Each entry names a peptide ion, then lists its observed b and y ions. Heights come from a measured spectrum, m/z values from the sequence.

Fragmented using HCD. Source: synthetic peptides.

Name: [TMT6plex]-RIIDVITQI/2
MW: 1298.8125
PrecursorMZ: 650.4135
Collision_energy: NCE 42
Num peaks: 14
132.102 3 y1+
260.160 2 y2+
364.237 100 b4++
386.271 6 b1+
413.771 17 b5++
470.313 9 b6++
499.355 2 b2+
520.837 3 b7++
584.866 2 b8++
612.439 2 b3+
727.466 41 b4+
826.535 13 b5+
939.619 4 b6+
1040.667 1 b7+

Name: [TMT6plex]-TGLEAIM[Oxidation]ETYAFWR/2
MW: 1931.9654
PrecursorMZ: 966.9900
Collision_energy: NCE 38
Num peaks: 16
175.119 77 y1+
331.218 49 b1+
361.198 18 y2+
388.239 48 b2+
501.323 51 b3+
508.267 13 y3+
579.304 12 y4+
630.366 100 b4+
701.403 93 b5+
742.367 24 y5+
814.487 74 b6+
843.415 37 y6+
961.523 5 b7+
972.457 19 y7+
1090.565 4 b8+
1191.613 5 b9+

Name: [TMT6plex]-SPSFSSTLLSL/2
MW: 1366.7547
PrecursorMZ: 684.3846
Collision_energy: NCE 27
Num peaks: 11
132.102 5 y1+
219.134 58 y2+
317.202 8 b1+
332.218 21 y3+
445.302 3 y4+
648.355 18 b4+
735.387 16 b5+
822.419 13 b6+
923.467 66 b7+
1036.551 100 b8+
1149.635 34 b9+

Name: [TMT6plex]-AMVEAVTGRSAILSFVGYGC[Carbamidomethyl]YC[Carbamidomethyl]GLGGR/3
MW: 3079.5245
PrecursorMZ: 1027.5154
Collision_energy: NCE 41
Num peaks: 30
175.119 55 y1+
289.162 17 y3+
301.207 70 b1+
402.246 18 y4+
432.248 52 b2+
459.267 28 y5+
531.316 45 b3+
572.821 20 b9++
660.359 99 b4+
708.398 18 b12++
731.396 100 b5+
764.940 20 b13++
782.361 24 y7+
808.456 44 b14++
830.464 95 b6+
881.990 30 b15++
931.512 42 b7+
960.035 23 b17++
999.414 43 y9+
1070.077 15 b19++
1162.477 19 y10+
1211.094 21 y23++
1219.498 83 y11+
1318.567 65 y12+
1390.669 21 y26++
1465.635 33 y13+
1552.667 48 y14+
1665.751 30 y15+
1778.835 15 y16+
1936.904 15 y18+

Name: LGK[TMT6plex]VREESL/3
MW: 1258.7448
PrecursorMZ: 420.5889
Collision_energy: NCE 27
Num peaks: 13
132.102 18 y1+
171.113 3 b2+
219.134 7 y2+
264.689 3 b3++
392.274 3 b5++
456.795 4 b6++
521.316 46 b7++
528.371 3 b3+
545.327 7 y7++
564.832 100 b8++
573.838 26 y8++
633.320 4 y5+
732.389 4 y6+

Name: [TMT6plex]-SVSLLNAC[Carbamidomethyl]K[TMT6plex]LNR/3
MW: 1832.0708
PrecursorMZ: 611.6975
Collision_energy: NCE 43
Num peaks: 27
175.119 72 y1+
289.162 12 y2+
317.202 62 b1+
380.256 4 y4++
402.246 21 y3+
416.271 37 b2+
460.271 4 y5++
495.789 8 y6++
503.303 100 b3+
552.811 5 y7++
609.353 7 y8++
616.387 84 b4+
665.895 7 y9++
709.411 14 y10++
716.423 7 b9++
729.471 26 b5+
758.945 6 y11++
829.987 11 b11++
843.514 15 b6+
914.551 5 b7+
919.534 6 y5+
990.572 9 y6+
1074.582 4 b8+
1104.615 15 y7+
1217.699 9 y8+
1330.783 3 y9+
1417.815 3 y10+

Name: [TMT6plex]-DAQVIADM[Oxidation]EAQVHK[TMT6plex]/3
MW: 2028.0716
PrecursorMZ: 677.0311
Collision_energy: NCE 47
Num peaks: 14
257.171 22 y2++
306.705 2 y3++
345.197 19 b1+
376.276 59 y1+
416.234 24 b2+
513.335 39 y2+
544.293 100 b3+
612.403 9 y3+
643.361 68 b4+
740.462 2 y4+
756.445 16 b5+
811.499 1 y5+
827.482 5 b6+
942.509 10 b7+

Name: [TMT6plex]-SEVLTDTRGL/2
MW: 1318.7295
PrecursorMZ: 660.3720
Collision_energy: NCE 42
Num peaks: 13
132.102 6 y1+
189.123 6 y2+
317.202 14 b1+
345.224 4 y3+
446.272 100 y4+
545.313 35 b3+
561.299 2 y5+
658.397 15 b4+
662.347 2 y6+
759.445 4 b5+
775.431 2 y7+
874.472 20 b6+
975.520 2 b7+

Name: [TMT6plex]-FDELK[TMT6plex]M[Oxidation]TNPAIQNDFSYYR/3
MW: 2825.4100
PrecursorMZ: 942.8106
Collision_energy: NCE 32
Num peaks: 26
175.119 40 y1+
338.182 12 y2+
377.239 19 b1+
492.266 62 b2+
546.329 38 b5++
588.278 14 y4+
619.846 19 b6++
621.308 19 b3+
670.370 12 b7++
687.328 17 y11++
727.392 81 b8++
734.392 12 b4+
735.346 100 y5+
775.918 5 b9++
811.437 38 b10++
850.373 7 y6+
867.979 21 b11++
932.008 12 b12++
964.416 14 y7+
1046.543 14 b14++
1092.474 29 y8+
1168.083 7 y17++
1205.559 21 y9+
1276.596 7 y10+
1373.648 43 y11+
1487.691 14 y12+

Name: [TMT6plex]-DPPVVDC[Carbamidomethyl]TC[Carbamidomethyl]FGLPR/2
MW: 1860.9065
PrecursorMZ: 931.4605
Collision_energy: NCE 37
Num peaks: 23
175.119 7 y1+
272.172 11 y2+
345.197 100 b1+
385.256 2 y3+
442.250 8 b2+
539.303 1 b3+
589.346 4 y5+
638.371 11 b4+
737.440 6 b5+
749.376 4 y6+
759.366 16 y13++
850.424 5 y7+
852.466 9 b6+
1010.455 36 y8+
1012.497 2 b7+
1113.545 2 b8+
1125.482 13 y9+
1224.550 15 y10+
1273.575 2 b9+
1323.618 6 y11+
1420.644 14 b10+
1477.665 2 b11+
1517.724 59 y13+

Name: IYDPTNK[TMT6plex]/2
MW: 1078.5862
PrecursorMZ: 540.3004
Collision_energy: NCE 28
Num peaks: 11
277.155 15 b2+
344.713 100 y4++
376.276 11 y1+
392.182 30 b3+
402.227 50 y5++
483.758 3 y6++
490.319 16 y2+
591.366 12 y3+
688.419 74 y4+
803.446 40 y5+
966.509 3 y6+

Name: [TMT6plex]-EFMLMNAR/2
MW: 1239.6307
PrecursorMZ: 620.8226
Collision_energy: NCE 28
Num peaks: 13
175.119 100 y1+
246.156 14 y2+
359.213 79 b1+
491.239 12 y4+
506.281 29 b2+
604.324 21 y5+
637.322 55 b3+
735.364 19 y6+
750.406 71 b4+
881.446 38 b5+
882.432 60 y7+
995.489 24 b6+
1066.526 24 b7+